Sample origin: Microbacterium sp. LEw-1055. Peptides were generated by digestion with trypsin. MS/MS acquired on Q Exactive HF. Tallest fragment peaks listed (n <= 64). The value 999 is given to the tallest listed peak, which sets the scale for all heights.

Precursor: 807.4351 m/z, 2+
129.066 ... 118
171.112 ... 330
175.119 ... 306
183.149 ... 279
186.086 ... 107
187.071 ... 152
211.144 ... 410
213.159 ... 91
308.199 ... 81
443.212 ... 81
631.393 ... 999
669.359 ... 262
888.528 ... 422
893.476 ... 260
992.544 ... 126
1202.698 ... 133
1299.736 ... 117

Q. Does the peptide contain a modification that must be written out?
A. Modifications to report: none.

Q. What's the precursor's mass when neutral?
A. Neutral mass = 2 × (m/z − 1.00728) = 1612.856 Da.

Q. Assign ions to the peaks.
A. 175.119: y1, 631.393: y5, 893.476: y7, 992.544: y8, 1202.698: y10, 1299.736: y11, 129.066: b2, 186.086: b3, 183.149: int(PL-CO), 187.071: int(GE), 211.144: int(PL), 213.159: int(LV), 669.359: int(PPLVFD)

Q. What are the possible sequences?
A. GAGEPPLVFDPFLVR
Estimated confidence: near certain

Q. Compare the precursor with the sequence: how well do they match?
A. -3.5 ppm, based on a calculated m/z of 807.4379.

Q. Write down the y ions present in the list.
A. y1, y5, y7, y8, y10 and y11.